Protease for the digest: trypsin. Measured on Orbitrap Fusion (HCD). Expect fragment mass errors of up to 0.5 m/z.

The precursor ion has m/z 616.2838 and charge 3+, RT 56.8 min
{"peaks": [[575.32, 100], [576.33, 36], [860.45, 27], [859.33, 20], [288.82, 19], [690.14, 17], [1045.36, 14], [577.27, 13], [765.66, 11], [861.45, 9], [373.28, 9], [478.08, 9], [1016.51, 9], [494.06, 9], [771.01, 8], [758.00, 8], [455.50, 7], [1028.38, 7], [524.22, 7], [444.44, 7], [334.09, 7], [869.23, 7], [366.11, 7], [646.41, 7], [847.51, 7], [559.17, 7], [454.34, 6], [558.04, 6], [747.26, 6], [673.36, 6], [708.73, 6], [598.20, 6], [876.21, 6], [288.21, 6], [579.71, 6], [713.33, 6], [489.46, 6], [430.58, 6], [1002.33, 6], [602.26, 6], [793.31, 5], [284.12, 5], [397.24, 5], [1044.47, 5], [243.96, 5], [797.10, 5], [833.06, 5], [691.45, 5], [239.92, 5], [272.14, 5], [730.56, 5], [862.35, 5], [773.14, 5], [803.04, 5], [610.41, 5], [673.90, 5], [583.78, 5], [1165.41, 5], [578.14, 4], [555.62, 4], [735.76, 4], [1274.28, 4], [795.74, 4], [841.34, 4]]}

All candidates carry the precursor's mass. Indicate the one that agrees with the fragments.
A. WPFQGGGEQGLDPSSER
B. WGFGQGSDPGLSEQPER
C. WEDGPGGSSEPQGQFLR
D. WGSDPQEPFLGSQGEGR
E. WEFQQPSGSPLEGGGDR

Answer: A (WPFQGGGEQGLDPSSER).

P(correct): 0.99
Labelled peaks:
575.32,y5
576.33,y5 iso1
860.45,y8
859.33,b8
690.14,y6
861.45,y8 iso1
373.28,y3-H2O
478.08,y4
494.06,b9(2+)
673.36,b6
708.73,y14(2+)
598.20,b5-H2O
713.33,b7-NH3
284.12,b2
1044.47,b10
841.34,b8-H2O